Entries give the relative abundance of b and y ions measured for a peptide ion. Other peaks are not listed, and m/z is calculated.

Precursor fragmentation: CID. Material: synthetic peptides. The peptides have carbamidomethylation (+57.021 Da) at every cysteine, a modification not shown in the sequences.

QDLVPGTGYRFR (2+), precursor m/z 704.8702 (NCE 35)
-----
244.09;200 = b2
322.19;200 = y2
357.18;800 = b3
428.72;200 = y7++
456.25;300 = b4
477.25;3201 = y8++
526.79;600 = y9++
583.33;10000 = y10++
617.81;100 = b11++
641.35;200 = y4
698.37;100 = y5
953.50;2000 = y8
1087.55;100 = b10
1234.62;200 = b11
-----

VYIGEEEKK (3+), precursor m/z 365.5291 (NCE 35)
-----
263.14;1200 = b2
275.21;300 = y2
360.18;200 = y6++
416.72;10000 = y7++
498.26;2500 = y8++
719.36;200 = y6
-----

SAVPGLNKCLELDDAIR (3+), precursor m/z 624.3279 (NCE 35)
-----
258.14;500 = b3
474.27;200 = y4
520.78;200 = b10++
552.77;100 = y9++
585.30;200 = b11++
589.29;400 = y5
641.84;200 = b12++
673.84;100 = y11++
702.38;400 = y6
758.89;200 = y13++
807.42;10000 = y14++
831.42;300 = y7
856.95;300 = y15++
-----

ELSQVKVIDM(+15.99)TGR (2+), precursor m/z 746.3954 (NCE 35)
-----
333.19;308 = y3
458.22;461 = b4
468.25;308 = y8++
480.22;10000 = y4
517.79;308 = y9++
557.29;1384 = b5
581.82;308 = y10++
595.25;2307 = y5
625.33;3230 = y11++
681.87;2922 = y12++
685.39;308 = b6
708.33;4153 = y6
784.46;1692 = b7
807.40;4922 = y7
897.54;1077 = b8
935.50;6616 = y8
1012.57;8306 = b9
1034.57;2000 = y9
1162.62;308 = y10
1249.66;308 = y11
-----

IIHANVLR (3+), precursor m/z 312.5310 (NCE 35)
-----
175.12;400 = y1
194.14;200 = y3++
218.14;300 = b4++
227.18;300 = b2
251.16;500 = y4++
275.16;700 = b5++
286.68;300 = y5++
288.20;2800 = y2
324.70;100 = b6++
355.21;3000 = y6++
364.23;400 = b3
387.27;900 = y3
411.75;10000 = y7++
501.31;200 = y4
549.31;500 = b5
572.35;500 = y5
-----